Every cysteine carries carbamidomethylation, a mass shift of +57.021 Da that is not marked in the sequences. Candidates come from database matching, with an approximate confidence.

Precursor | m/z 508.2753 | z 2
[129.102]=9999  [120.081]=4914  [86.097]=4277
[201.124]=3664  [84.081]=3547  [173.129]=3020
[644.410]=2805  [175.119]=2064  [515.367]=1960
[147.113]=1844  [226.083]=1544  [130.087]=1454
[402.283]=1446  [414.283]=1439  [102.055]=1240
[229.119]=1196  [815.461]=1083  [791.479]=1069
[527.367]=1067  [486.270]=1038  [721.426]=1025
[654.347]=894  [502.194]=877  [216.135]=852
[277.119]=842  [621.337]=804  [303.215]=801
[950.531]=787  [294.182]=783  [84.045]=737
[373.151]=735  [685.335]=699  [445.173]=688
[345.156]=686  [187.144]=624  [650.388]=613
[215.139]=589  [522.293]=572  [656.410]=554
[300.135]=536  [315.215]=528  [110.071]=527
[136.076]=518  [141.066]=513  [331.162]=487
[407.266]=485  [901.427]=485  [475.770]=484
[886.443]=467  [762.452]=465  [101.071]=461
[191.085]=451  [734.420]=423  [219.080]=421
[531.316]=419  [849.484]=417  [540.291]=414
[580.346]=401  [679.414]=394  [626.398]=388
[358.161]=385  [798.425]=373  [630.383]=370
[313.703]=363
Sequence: unidentified
Measured neutral mass: 1014.536 Da

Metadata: In terms of species, the sample is from Borreliella burgdorferi. The sample: run type: fraction series; strain: B31-5A4; extract: total proteome, high pH reversed-phase fractionation; fraction: fraction 2.